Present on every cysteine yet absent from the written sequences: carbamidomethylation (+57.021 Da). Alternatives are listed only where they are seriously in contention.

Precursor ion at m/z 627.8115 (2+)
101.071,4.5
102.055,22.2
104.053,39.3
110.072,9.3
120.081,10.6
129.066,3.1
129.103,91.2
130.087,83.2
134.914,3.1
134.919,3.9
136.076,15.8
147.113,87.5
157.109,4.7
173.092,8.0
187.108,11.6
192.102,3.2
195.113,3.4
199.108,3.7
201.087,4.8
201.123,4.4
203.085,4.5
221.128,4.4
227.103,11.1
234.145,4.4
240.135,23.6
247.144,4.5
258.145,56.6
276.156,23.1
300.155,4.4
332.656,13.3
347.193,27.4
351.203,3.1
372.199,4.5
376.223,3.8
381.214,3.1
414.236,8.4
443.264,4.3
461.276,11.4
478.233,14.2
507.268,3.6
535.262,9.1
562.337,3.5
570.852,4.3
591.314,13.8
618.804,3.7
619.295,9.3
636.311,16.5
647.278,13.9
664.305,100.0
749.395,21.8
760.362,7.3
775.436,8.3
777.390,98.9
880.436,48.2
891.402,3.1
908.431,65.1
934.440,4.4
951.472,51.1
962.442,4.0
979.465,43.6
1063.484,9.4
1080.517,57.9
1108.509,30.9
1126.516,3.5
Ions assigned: imm Q at 101.071, imm E at 102.055, imm M at 104.053, y1-18 at 129.103, y1-17 at 130.087, imm Y at 136.076, y1 at 147.113, internal AE-28 at 173.092, internal AE at 201.087, internal MA at 203.085, y2-18 at 258.145, y2 at 276.156, b5^2 at 332.656, y3 at 347.193, b3 at 372.199, y4 at 478.233, a4 at 507.268, b4 at 535.262, y5 at 591.314, p-18^2 at 618.804, p-17^2 at 619.295, a5 at 636.311, b5-17 at 647.278, b5 at 664.305, a6 at 749.395, b6-17 at 760.362, b6 at 777.390, a7 at 880.436, b7-17 at 891.402, b7 at 908.431, a8 at 951.472, b8-17 at 962.442, b8 at 979.465, a9 at 1080.517, b9 at 1108.509
Candidates:
1) RSQYEIMAEK (0.99)
Modified residues: none
Formula: C53H87N15O18S
Calculated mass: 1253.6074 Da
Precursor mass error: +0.8 ppm
Intensity explained: 86%
Bond coverage: 7 of 9
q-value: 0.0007
Protein's organism: Mus musculus
Residues the ladder does not order: R1-Q3

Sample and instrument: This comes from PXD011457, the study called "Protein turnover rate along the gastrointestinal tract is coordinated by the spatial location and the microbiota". This one is from Mus musculus. Sample details: treatment: germ-free. Protease for the digest: trypsin. Fragmentation: HCD.